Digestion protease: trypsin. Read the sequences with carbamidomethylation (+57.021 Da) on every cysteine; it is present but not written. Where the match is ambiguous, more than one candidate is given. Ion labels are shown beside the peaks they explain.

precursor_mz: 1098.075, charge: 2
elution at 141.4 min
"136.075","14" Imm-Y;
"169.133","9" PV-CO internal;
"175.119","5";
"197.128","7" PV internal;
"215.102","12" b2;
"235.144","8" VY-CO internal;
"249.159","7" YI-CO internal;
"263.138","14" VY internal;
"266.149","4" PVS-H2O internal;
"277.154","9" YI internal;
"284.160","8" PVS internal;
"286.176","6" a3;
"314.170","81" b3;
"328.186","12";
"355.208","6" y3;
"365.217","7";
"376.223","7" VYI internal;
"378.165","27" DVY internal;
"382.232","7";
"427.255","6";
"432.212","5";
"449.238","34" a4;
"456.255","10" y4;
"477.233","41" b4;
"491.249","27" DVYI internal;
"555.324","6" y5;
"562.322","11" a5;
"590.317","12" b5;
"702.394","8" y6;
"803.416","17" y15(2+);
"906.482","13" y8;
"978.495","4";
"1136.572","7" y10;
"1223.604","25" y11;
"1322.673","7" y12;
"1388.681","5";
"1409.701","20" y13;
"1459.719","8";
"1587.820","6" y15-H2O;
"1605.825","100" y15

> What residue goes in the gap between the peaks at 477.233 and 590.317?
The gap comes to 113.084. The residue that fits is leucine or isoleucine (L/I), residue mass 113.084.

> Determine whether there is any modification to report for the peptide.
The answer is no.

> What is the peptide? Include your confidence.
VDVYIPVSVSTEGFFVTHAK [secure, 99%]

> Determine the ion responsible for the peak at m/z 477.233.
Peak at m/z 477.233, assigned b4: the first 4 residues (VDVY), charge 1+.